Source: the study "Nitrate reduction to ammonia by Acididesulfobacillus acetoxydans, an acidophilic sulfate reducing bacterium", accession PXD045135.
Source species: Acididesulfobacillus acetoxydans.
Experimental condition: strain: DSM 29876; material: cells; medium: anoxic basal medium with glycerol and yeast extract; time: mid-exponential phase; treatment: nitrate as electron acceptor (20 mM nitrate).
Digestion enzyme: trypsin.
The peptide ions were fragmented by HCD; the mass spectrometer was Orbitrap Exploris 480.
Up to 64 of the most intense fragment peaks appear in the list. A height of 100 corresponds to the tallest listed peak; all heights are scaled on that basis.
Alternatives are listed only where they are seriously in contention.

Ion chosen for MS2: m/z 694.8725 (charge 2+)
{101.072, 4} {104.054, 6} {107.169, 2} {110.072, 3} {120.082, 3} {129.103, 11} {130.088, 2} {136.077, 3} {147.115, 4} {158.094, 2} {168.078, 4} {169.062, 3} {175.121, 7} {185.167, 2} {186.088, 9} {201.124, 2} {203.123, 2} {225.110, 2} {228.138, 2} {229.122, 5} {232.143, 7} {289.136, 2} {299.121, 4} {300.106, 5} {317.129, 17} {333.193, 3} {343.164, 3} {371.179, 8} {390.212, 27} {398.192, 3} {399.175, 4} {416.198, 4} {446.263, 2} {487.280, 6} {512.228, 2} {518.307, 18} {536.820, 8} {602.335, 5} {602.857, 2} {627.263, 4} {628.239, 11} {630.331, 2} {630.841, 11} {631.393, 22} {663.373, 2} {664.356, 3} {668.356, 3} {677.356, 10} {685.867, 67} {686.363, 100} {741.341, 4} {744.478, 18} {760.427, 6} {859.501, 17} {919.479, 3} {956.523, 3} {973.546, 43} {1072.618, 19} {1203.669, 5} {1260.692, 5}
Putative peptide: QGMVNDILKGTGR - 0.99
PTMs: none
Chemical formula: C57H101N19O19S
Calculated monoisotopic mass: 1387.7242 Da
Precursor mass error: +4.5 ppm
Share of listed intensity explained: 87%
Bonds covered: 12 of 12
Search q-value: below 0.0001
From protein: Oligopeptide-binding protein AppA (DEACI_0156, A0A8S0X2W0)
Protein positions: 330-342
Precursor neutral mass: 1387.730 Da
Stretches of unproven order: none
What each peak is:
y1+ 175.121
y2+ 232.143
y3+ 333.193
y4+ 390.212
y5+ 518.307
y6+ 631.393
y7+ 744.478
y8+ 859.501
y9+ 973.546
y9++ 487.280
y10+ 1072.618
y10++ 536.820
y11+ 1203.669
y11++ 602.335
y12+ 1260.692
y12++ 630.841
b2+ 186.088
b3+ 317.129
b4+ 416.198
y9-NH3+ 956.523
b2-H2O+ 168.078
b2-NH3+ 169.062
b3-H2O+ 299.121
b3-NH3+ 300.106
b4-H2O+ 398.192
b4-NH3+ 399.175
b5-H2O+ 512.228
b6-H2O+ 627.263
b6-NH3+ 628.239
b7-NH3+ 741.341
a1+ 101.072
a2+ 158.094
a3+ 289.136
prec-H2O++ 685.867
prec-NH3++ 686.363
internal-DI-CO 201.124
internal-DI 229.122
internal-NDI 343.164
imm M 104.054